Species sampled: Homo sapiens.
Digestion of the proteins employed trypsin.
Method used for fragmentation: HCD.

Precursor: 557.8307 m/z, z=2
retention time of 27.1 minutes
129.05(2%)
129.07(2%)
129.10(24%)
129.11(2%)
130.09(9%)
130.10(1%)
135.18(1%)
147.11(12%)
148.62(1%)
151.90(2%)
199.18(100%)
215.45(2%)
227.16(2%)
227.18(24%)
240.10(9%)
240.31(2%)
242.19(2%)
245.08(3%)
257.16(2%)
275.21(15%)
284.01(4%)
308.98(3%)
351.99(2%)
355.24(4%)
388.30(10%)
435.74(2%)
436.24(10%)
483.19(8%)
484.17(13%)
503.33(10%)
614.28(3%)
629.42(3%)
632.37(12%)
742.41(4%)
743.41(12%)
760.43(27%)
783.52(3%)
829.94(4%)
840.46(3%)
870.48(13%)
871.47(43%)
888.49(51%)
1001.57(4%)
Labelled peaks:
147.11,y1 +K
275.21,y2 +K
388.30,y3 +I
503.33,y4 +D
632.37,y5 +E
760.43,y6 +Q
888.49,y7 +Q
1001.57,y8 +I
227.18,b2 +LI
355.24,b3 +Q
840.46,b7
129.10,y1-H2O
130.09,y1-NH3
743.41,y6-NH3
870.48,y7-H2O
871.47,y7-NH3
435.74,y7-H2O++
436.24,y7-NH3++
199.18,a2
242.19,int IK
245.08,int ED
Candidate sequences:
1. LIQQEDIKK 0.99
Precursor error: +6.7 ppm | Backbone bonds with an ion: 8 of 8 | Organism: Homo sapiens | Neutral mass: 1113.647 Da